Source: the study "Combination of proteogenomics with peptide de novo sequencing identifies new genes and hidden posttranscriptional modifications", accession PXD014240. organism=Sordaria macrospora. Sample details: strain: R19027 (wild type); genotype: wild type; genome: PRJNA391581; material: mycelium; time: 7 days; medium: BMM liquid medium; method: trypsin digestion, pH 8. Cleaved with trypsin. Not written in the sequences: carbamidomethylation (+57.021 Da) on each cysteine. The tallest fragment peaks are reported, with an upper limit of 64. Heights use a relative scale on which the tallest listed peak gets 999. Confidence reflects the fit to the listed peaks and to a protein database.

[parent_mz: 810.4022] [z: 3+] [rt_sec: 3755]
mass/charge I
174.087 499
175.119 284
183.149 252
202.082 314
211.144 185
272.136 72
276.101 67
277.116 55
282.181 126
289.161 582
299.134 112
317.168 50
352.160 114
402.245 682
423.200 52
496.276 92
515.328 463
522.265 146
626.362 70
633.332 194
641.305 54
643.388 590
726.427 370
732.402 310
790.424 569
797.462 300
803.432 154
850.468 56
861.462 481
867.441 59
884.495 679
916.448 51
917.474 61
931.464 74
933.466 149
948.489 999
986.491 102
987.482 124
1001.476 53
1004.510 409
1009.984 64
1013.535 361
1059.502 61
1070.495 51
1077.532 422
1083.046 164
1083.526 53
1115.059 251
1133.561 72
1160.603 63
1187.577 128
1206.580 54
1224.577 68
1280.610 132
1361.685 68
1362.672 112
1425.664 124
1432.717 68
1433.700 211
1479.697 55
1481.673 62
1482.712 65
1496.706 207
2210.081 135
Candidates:
#1 NSPLAVDHVAGGSFESAM[+15.9949]QLLNR: 0.99
Modified residues: oxidation on M18
Matched intensity: 83%
Backbone bonds with an ion: 13 of 22
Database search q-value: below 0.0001
Measured neutral mass: 2428.185 Da
Order taken from the database: N1-S2, L4-V9, G11-F14
Labelled peaks:
  174.087 a2
  175.119 y1
  183.149 PL-CO internal
  202.082 b2
  211.144 PL internal
  272.136 y2-NH3
  276.101 M[+15.9949]Q internal
  277.116 FE internal
  282.181 PLA internal
  289.161 y2
  299.134 b3
  352.160 VDH internal
  402.245 y3
  423.200 AVDH internal
  496.276 PLAVD internal
  515.328 y4
  522.265 b11-H2O^2+
  626.362 y5-NH3
  633.332 PLAVDH internal
  643.388 y5
  726.427 y6-CH4SO
  790.424 y6
  797.462 y7-CH4SO
  861.462 y7
  884.495 y8-CH4SO
  916.448 b9-NH3
  931.464 y8-NH3
  933.466 b9
  948.489 y8
  986.491 b10-H2O
  987.482 b10-NH3
  1004.510 b10
  1013.535 y9-CH4SO
  1077.532 y9
  1160.603 y10-CH4SO
  1187.577 b13-H2O
  1206.580 y10-H2O
  1425.664 y13
  1432.717 y14-CH4SO
  1479.697 y14-NH3
  1481.673 b15
  1496.706 y14
  2210.081 y21-H2O